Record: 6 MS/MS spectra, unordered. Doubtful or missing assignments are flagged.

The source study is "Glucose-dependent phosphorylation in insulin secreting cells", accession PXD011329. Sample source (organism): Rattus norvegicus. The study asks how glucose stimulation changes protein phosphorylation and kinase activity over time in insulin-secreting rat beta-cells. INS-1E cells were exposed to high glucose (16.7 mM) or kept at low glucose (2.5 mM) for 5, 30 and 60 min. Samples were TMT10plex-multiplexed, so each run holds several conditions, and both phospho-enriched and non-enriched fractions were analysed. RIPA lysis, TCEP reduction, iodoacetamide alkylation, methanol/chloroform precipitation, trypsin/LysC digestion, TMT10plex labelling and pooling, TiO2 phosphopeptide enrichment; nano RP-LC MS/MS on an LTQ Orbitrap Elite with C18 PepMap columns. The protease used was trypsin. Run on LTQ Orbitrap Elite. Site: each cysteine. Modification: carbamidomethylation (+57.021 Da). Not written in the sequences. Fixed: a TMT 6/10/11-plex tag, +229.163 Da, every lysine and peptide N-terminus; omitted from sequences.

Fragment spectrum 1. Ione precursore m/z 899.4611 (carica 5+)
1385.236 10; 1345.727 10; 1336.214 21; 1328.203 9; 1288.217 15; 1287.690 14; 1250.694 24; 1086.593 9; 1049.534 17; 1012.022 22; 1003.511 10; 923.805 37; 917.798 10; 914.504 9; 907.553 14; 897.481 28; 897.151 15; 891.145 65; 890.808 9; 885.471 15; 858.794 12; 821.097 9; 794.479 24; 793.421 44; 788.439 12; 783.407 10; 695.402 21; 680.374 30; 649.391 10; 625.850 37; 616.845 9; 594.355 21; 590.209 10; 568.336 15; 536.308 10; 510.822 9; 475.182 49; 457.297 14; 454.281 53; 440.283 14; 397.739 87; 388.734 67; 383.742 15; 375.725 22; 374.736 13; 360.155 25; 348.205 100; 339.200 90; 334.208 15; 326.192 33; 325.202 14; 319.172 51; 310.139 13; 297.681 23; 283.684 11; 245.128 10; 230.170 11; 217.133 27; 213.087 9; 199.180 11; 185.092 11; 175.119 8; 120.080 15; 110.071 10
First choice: INHTVILDDPFDDPPDLLIPDRS(ph)PEPTKEQLDSGR
Confidence in the match: 90%
Other possibilities: none close
Modifications: phosphorylation on S23
Explained intensity: 71%
Species: Rattus norvegicus
Observed mass: 4492.269 Da
Stretches of unproven order: I1-N2, P10-D13, P14-S23, P24-E25, P26-D32, S33-G34
Ion assignments: 348.205 [b_4++], 339.200 [b_4-H2O++], 397.739 [b_5++], 388.734 [b_5-H2O++], 454.281 [b_6++], 319.172 [y_3+], 475.182 [int. DDPF], 793.421 [y_12++], 625.850 [b_9++], 923.805 [y_22+++], 680.374 [y_10++], 217.133 [int. PF-CO], 360.155 [int. DPF], 794.479 [b_5+], 1250.694 [b_9+], 297.681 [b_3++], 1012.022 [y_16-H3PO4++], 594.355 [b_3+], 695.402 [b_4+], 1336.214 [y_22-H3PO4++], 568.336 [b_8++], 120.080 [immonium F], 907.553 [b_6+], 1287.690 [y_21-H3PO4++], 457.297 [b_2+], 310.139 [int. DPP], 230.170 [tag ion], 185.092 [int. DP-CO], 110.071 [immonium H], 245.128 [int. PF], 536.308 [int. PPDLL], 649.391 [int. PPDLLI], 616.845 [b_9-H2O++], 510.822 [b_7++], 213.087 [int. DP], 175.119 [y_1+]

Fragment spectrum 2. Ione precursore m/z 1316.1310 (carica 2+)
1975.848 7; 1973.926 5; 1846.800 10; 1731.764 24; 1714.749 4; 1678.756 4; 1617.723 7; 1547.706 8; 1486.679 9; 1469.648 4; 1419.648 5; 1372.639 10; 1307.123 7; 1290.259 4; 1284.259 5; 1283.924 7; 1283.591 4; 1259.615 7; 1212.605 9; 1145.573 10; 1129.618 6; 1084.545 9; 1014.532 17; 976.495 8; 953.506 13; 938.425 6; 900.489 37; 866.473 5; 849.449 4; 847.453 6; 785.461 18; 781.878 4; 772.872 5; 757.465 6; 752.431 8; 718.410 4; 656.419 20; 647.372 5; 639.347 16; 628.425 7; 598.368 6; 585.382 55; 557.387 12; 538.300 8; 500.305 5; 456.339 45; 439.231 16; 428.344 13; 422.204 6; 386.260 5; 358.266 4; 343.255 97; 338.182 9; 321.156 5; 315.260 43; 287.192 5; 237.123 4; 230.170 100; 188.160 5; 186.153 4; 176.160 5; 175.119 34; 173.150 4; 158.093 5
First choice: LIEAEDNMNCQMSNITVTYR
Confidence in the match: 99%
Other possibilities: none close
Modifications: only the fixed ones
Explained intensity: 86%
Observed mass: 2630.247 Da
Stretches of unproven order: none
Ion assignments: 230.170 [tag ion], 343.255 [b_1+], 585.382 [b_3+], 456.339 [b_2+], 315.260 [a_1+], 900.489 [b_6+], 175.119 [y_1+], 1731.764 [y_14+], 656.419 [b_4+], 785.461 [b_5+], 1014.532 [b_7+], 439.231 [y_3+], 639.347 [y_5+], 428.344 [a_2+], 953.506 [y_8+], 557.387 [a_3+], 1846.800 [y_15+], 1145.573 [b_8+], 1372.639 [y_11+], 338.182 [y_2+], 1084.545 [y_9+], 1212.605 [y_10+], 1486.679 [y_12+], 752.431 [y_6+], 538.300 [y_4+], 1547.706 [b_11+], 1259.615 [b_9+], 1617.723 [y_13+], 1307.123 [precursor-H2O++], 628.425 [a_4+], 1975.848 [y_16+], 422.204 [y_3-NH3+], 757.465 [a_5+], 321.156 [y_2-NH3+], 1419.648 [b_10+], 866.473 [y_7+], 158.093 [y_1-NH3+], 849.449 [y_7-NH3+], 1469.648 [y_12-NH3+], 1714.749 [y_14-NH3+], 1678.756 [b_12+]

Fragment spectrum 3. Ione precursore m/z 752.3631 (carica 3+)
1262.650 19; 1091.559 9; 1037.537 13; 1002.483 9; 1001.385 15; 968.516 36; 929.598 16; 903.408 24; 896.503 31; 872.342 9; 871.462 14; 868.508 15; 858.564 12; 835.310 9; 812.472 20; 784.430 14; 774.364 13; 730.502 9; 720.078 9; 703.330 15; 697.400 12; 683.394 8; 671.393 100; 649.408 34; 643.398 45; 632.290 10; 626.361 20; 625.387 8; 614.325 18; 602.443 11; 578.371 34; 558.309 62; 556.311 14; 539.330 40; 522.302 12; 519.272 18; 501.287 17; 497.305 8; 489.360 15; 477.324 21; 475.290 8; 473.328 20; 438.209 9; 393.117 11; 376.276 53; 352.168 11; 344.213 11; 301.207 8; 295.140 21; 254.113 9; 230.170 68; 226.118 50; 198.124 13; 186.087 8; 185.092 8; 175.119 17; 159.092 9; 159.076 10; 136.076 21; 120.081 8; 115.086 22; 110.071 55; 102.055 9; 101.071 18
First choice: DSMS(ph)AAEVGTGQYATTK
Confidence in the match: 80%
Other possibilities: DS(ph)MSAAEVGTGQYATTK (prob. 20%)
Too few site-determining ions to place the modification firmly.
Species: Rattus norvegicus
Observed mass: 2254.067 Da
Ion assignments under the best match: 230.170 [tag ion], 376.276 [y_1+], 649.408 [y_4+], 578.371 [y_3+], 903.408 [b_7-H3PO4+], 477.324 [y_2+], 136.076 [immonium Y], 812.472 [y_5+], 101.071 [immonium Q], 703.330 [b_5-H3PO4+], 1001.385 [b_7+], 774.364 [b_6-H3PO4+], 632.290 [b_4-H3PO4+], 872.342 [b_6+], 1002.483 [b_8-H3PO4+], 102.055 [immonium E]

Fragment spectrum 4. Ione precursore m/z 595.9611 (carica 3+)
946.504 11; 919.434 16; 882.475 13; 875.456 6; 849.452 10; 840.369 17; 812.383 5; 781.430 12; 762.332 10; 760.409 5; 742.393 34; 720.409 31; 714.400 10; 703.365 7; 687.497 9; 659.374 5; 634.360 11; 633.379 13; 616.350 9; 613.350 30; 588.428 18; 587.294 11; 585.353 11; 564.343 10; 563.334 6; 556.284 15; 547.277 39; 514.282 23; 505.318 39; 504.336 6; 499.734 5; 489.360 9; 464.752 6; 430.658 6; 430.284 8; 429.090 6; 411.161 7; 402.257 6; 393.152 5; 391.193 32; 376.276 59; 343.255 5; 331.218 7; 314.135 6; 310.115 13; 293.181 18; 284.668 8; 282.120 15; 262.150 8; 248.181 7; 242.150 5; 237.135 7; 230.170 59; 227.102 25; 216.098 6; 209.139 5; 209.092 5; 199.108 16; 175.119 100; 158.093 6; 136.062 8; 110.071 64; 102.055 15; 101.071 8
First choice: SQS(ph)VEPESQEK
Confidence in the match: 85%
Other possibilities: S(ph)QSVEPESQEK (prob. 15%)
Too few site-determining ions to place the modification firmly.
Modifications: phosphorylation on S3
Explained intensity: 37%
Species: Rattus norvegicus
Observed mass: 1784.861 Da
Stretches of unproven order: S1-E5
Ion assignments under the best match: 376.276 [y_1+], 230.170 [tag ion], 505.318 [y_2+], 742.393 [b_5-H3PO4+], 720.409 [y_4+], 613.350 [b_4-H3PO4+], 514.282 [b_3-H3PO4+], 840.369 [b_5+], 102.055 [immonium E], 633.379 [y_3+], 946.504 [y_6+], 849.452 [y_5+], 616.350 [y_3-NH3+], 101.071 [immonium Q], 314.135 [int. PES], 464.752 [y_6-H2O++]

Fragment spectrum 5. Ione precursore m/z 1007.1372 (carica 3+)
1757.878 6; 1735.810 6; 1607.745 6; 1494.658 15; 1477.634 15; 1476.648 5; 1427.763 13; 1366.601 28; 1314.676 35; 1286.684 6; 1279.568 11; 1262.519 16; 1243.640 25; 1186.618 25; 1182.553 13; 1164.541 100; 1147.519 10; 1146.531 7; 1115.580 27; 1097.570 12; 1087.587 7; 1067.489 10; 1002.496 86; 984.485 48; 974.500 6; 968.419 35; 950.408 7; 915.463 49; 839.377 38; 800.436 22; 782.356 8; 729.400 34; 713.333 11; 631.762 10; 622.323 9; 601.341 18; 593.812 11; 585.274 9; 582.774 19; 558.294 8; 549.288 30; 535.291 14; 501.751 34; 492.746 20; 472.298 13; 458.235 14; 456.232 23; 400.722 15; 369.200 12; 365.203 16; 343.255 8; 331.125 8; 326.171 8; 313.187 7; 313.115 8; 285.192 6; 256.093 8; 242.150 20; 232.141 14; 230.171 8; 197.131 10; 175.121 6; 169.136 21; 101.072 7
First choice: LEEQADSIAGAIQSDPVEGS(ph)QESHGR
Confidence in the match: 99%
Other possibilities: none close
Modifications: phosphorylation on S20
Explained intensity: 79%
Species: Rattus norvegicus
Observed mass: 3018.390 Da
Stretches of unproven order: Q13-D15, P16-S20
Ion assignments: 1164.541 [y_11-H3PO4+], 1002.496 [b_7+], 915.463 [b_6+], 984.485 [b_7-H2O+], 839.377 [y_8-H3PO4+], 1314.676 [b_11+], 968.419 [y_9-H3PO4+], 729.400 [b_4+], 1366.601 [y_13-H3PO4+], 1115.580 [b_8+], 1186.618 [b_9+], 1243.640 [b_10+], 456.232 [y_4+], 800.436 [b_5+], 169.136 [int. PV-CO], 242.150 [int. IQ], 582.774 [y_11-H3PO4++], 601.341 [b_3+], 1262.519 [y_11+], 1494.658 [y_14-H3PO4+], 232.141 [y_2+], 472.298 [b_2+], 1427.763 [b_12+], 369.200 [y_3+], 1097.570 [b_8-H2O+], 713.333 [y_6+], 1279.568 [y_12-H3PO4+], 1067.489 [y_10-H3PO4+], 197.131 [int. PV], 631.762 [y_11++], 585.274 [y_5+], 331.125 [int. QSD], 230.171 [tag ion], 313.115 [int. QSD-H2O], 326.171 [int. PVE], 343.255 [b_1+], 782.356 [y_7-H3PO4+], 101.072 [immonium Q], 1087.587 [a_8+], 313.187 [int. AIQ], 1286.684 [a_11+], 175.121 [y_1+], 1735.810 [y_17-H3PO4+], 1607.745 [y_15-H3PO4+], 974.500 [a_7+], 1757.878 [b_15+]

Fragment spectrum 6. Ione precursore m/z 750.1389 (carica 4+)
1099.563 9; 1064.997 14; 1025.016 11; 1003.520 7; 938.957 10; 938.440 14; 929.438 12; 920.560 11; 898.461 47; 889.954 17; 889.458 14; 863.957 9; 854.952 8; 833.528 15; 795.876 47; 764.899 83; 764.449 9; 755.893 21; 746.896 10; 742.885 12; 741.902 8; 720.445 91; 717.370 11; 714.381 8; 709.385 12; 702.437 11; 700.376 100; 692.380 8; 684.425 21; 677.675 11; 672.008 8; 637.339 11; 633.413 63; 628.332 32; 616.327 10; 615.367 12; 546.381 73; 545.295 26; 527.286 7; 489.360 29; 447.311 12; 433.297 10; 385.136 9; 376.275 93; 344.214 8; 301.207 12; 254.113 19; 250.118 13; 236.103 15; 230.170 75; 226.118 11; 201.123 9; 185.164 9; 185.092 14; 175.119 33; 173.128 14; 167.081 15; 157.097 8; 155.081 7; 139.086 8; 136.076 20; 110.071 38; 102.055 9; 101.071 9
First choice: NTGVSSASRPSPGTPTS(ph)PSSLSSGLK
Confidence in the match: 45%
Other possibilities: NTGVSSASRPSPGT(ph)PTSPSSLSSGLK (prob. 15%); NTGVSSASRPS(ph)PGTPTSPSSLSSGLK (prob. 15%); NTGVS(ph)SASRPSPGTPTSPSSLSSGLK (prob. 10%)
Too few site-determining ions to place the modification firmly.
Observed mass: 2996.526 Da
Ion assignments under the best match: 376.275 [y_1+], 720.445 [y_5+], 764.899 [b_14++], 230.170 [tag ion], 546.381 [y_3+], 633.413 [y_4+], 898.461 [b_17-H3PO4++], 628.332 [b_11-H2O++], 489.360 [y_2+], 545.295 [b_9++], 755.893 [b_14-H2O++], 167.081 [int. PS-H2O], 833.528 [y_6+], 938.440 [b_17-H2O++], 185.092 [int. PS], 173.128 [int. SL-CO], 637.339 [b_11++], 920.560 [y_7+], 702.437 [y_5-H2O+], 201.123 [int. SL], 863.957 [b_16++], 157.097 [int. GV], 344.214 [b_1+], 854.952 [b_16-H2O++], 714.381 [b_13++], 155.081 [int. PG]